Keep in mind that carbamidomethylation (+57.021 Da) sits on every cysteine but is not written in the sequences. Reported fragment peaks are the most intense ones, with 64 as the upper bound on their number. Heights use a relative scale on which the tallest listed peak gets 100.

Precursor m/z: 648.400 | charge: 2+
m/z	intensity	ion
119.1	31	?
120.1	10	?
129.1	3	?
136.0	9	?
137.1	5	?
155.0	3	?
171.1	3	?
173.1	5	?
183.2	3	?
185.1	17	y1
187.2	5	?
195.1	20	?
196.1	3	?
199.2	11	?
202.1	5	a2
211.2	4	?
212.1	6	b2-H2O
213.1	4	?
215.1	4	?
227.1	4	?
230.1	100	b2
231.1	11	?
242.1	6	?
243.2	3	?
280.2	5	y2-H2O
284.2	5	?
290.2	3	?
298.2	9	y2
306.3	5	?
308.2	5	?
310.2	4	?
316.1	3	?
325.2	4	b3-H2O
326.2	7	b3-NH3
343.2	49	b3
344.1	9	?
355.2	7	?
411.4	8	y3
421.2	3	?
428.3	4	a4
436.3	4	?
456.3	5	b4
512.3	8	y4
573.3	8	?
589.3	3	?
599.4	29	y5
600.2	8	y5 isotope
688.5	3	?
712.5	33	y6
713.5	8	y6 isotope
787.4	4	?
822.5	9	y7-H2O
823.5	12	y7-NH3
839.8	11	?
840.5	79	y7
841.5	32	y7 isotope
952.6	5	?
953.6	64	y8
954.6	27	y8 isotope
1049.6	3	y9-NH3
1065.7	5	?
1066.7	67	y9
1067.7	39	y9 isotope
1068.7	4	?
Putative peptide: TQLIQLSTLLR(+10), probability 0.99
Mods: a heavy SILAC label on R11; Formula: C51[13C]6H104N12[15N]4O17; Theoretical neutral mass: 1294.7848 Da; Intensity explained: 73%; Backbone bonds with an ion: 9 of 10; Protein: TBC1 domain family member 15 (TBC1D15, Q8TC07); Location: 497-507; Organism: Homo sapiens; Measured neutral mass: 1294.785 Da; Order taken from the database: T1-Q2

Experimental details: Organism of origin: Homo sapiens. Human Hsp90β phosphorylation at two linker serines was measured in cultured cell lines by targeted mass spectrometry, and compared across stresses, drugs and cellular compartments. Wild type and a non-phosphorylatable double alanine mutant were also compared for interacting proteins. Instrument | Orbitrap Fusion. MS2 resolution: low (0.5 m/z tolerance).